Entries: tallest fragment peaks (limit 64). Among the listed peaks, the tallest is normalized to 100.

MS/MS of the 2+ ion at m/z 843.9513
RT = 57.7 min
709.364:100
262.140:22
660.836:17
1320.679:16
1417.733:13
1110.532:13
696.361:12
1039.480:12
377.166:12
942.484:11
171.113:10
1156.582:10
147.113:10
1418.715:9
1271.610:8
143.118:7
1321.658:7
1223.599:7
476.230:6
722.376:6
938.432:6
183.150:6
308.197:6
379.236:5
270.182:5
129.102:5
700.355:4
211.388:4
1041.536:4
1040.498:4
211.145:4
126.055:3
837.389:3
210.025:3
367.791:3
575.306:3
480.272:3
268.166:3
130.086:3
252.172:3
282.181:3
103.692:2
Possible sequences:
- GLVPPLATTDFVVDDK: confident, 99%
Calculated mass: 1685.8876 Da
Matched intensity: 78%
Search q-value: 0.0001
Order not shown by the fragments: G1-L2
Fragment annotation:
ion	m/z
y1-H2O	129.10
y1-NH3	130.09
a2	143.12
y1	147.11
b2	171.11
int(PL-CO)	183.15
int(PL)	211.15
b3-H2O	252.17
y2	262.14
b3	270.18
int(PLA)	282.18
int(PPL)	308.20
y3	377.17
int(PPLA)	379.24
y4	476.23
y5	575.31
y12^2	660.84
y13-H2O^2	700.36
y13^2	709.36
y6	722.38
y7	837.39
y8	938.43
y9	1039.48
y10	1110.53
y11	1223.60
y12	1320.68
y13	1417.73

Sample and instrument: Digestion enzyme: trypsin. Measured on Q Exactive (HCD).